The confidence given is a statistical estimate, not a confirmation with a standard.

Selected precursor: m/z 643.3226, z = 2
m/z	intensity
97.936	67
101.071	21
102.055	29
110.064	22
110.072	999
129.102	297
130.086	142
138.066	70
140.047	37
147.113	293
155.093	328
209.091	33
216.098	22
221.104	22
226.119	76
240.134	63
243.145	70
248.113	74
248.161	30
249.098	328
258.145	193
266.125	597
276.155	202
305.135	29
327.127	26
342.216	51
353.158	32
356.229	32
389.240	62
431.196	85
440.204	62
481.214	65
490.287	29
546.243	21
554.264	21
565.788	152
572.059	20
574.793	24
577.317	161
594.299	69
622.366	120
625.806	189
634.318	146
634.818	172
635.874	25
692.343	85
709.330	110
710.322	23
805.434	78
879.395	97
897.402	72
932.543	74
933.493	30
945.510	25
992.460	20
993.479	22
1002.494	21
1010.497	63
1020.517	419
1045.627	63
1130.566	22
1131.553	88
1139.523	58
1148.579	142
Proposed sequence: HQSQIDSTLEK
Assignment confidence: 99%
Could also be: n/a
Molecular formula: C53H88N16O21; Theoretical neutral mass: 1284.6310 Da; Precursor error: -0.3 ppm; Taxon: Nematostella vectensis; Residues the ladder does not order: none
Annotation:
147.113 y1
276.155 y2
389.240 y3
490.287 y4
577.317 y5
692.343 y6
805.434 y7
933.493 y8
1020.517 y9
1148.579 y10
574.793 y10^2
266.125 b2
353.158 b3
481.214 b4
594.299 b5
709.330 b6
897.402 b8
1010.497 b9
1139.523 b10
129.102 y1-18
130.086 y1-17
258.145 y2-18
1002.494 y9-18
1130.566 y10-18
1131.553 y10-17
565.788 y10-18^2
248.113 b2-18
249.098 b2-17
879.395 b8-18
440.204 b8-18^2
992.460 b9-18
993.479 b9-17
634.318 parent-18^2
634.818 parent-17^2
216.098 internal QS
101.071 imm. Q
102.055 imm. E
110.072 imm. H

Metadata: Sample from Nematostella vectensis. The protease here was trypsin. MS instrument: Q Exactive | fragmentation: HCD.